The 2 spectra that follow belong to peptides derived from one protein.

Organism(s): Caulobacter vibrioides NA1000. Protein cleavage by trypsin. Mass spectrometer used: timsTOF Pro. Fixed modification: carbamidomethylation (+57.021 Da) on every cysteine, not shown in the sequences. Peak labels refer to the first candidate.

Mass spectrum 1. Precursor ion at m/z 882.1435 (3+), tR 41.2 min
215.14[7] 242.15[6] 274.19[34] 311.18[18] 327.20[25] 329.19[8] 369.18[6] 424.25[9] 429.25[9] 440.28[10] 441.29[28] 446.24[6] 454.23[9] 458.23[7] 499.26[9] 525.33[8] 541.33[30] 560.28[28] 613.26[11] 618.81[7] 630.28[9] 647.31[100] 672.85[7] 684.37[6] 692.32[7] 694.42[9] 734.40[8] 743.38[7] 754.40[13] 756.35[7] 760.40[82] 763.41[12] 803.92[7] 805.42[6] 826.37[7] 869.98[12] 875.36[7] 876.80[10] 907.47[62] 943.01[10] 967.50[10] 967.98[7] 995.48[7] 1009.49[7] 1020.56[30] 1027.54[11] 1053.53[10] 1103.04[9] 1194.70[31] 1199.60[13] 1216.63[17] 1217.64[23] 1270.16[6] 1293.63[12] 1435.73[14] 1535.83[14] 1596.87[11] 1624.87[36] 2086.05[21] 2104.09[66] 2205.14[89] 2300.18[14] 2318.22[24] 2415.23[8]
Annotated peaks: 274.19 = y2 +VR; 446.24 = y4 +GD; 560.28 = y5 +N; 647.31 = y6 +S; 760.40 = y7 +L; 907.47 = y8 +F; 454.23 = y8++; 1020.56 = y9 +L; 1293.63 = y12 +DSA; 967.50 = y19++; 2104.09 = y21 +GL; 2205.14 = y22 +T; 2318.22 = y23 +L; 1216.63 = y24++ +N; 327.20 = b3 +VIN; 440.28 = b4 +L; 541.33 = b5 +T; 1624.87 = b17; 943.01 = b19++ +LF; 630.28 = y6-NH3; 2086.05 = y21-H2O; 2300.18 = y23-H2O; 2415.23 = y24-NH3; 694.42 = b7-NH3; 1535.83 = b16-H2O; 803.92 = b17-H2O++; 1596.87 = a17; 215.14 = int. LT; 329.19 = int. NLT
Proposed sequence: VINLTGLGRAPTSADSALFLSNGDVR
Confidence: near certain

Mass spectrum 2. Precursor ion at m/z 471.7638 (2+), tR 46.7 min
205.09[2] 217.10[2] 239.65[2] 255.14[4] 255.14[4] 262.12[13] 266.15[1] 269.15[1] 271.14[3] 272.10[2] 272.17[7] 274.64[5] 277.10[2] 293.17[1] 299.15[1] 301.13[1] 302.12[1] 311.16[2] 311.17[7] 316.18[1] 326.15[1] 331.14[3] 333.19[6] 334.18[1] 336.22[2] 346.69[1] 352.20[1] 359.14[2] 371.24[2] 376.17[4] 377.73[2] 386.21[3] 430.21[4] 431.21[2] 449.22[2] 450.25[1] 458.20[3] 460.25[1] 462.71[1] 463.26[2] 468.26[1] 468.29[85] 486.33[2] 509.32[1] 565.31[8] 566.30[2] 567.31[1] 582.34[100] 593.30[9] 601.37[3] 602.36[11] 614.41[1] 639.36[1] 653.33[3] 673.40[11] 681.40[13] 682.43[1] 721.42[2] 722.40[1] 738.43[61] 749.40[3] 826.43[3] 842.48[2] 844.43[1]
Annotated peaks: 272.17 = y2 +PR; 371.24 = y3 +V; 468.29 = y4 +P; 582.34 = y5 +N; 681.40 = y6 +V; 738.43 = y7 +G; 262.12 = b3 +GFG; 255.14 = y2-NH3; 565.31 = y5-NH3; 458.20 = b5-NH3; 271.14 = int. GVN; 311.17 = int. VNP
Proposed sequence: GFGVNPVPR
Confidence: near certain

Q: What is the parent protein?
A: TonB-dependent receptor (CCNA_02910, A0A0H3CBS1).

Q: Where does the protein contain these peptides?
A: VINLTGLGRAPTSADSALFLSNGDVR (264-289), GFGVNPVPR (866-874).

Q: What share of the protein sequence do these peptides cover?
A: covered=35; length=979 residues; coverage=4%